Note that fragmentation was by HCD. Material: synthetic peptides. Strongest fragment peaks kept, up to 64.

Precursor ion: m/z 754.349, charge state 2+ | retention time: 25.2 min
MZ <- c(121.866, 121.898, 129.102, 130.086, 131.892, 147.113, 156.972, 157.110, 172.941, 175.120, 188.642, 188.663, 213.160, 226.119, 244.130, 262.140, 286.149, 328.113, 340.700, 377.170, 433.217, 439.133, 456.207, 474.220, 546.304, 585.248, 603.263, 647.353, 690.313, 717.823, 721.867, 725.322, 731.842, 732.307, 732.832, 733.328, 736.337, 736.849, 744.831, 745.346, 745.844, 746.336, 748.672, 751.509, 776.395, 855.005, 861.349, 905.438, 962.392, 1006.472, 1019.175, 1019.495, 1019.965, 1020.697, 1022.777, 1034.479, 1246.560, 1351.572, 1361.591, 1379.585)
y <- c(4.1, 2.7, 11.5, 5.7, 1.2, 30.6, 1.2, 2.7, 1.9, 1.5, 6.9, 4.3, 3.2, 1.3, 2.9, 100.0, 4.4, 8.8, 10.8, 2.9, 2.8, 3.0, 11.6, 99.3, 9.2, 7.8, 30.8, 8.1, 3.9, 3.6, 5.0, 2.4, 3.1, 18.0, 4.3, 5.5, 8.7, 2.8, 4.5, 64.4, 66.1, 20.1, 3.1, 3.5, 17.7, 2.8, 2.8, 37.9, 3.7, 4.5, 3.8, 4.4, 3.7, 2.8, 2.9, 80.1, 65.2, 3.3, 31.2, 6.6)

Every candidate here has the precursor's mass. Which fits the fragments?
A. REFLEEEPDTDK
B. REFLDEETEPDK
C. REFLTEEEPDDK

C (REFLTEEEPDDK). b and y ions matched in the spectrum: 9 for A, 9 for B and 17 for C.

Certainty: 99%
Ions assigned:
- 129.102: y1-H2O
- 130.086: y1-NH3
- 147.113: y1
- 244.130: y2-H2O
- 262.140: y2
- 286.149: b2
- 328.113: int. PDD
- 377.170: y3
- 433.217: b3
- 456.207: y4-H2O
- 474.220: y4
- 546.304: b4
- 585.248: y5-H2O
- 603.263: y5
- 647.353: b5
- 732.307: y6
- 745.346: precursor-H2O²⁺
- 745.844: precursor-NH3²⁺
- 776.395: b6
- 861.349: y7
- 905.438: b7
- 962.392: y8
- 1034.479: b8
- 1246.560: b10
- 1361.591: b11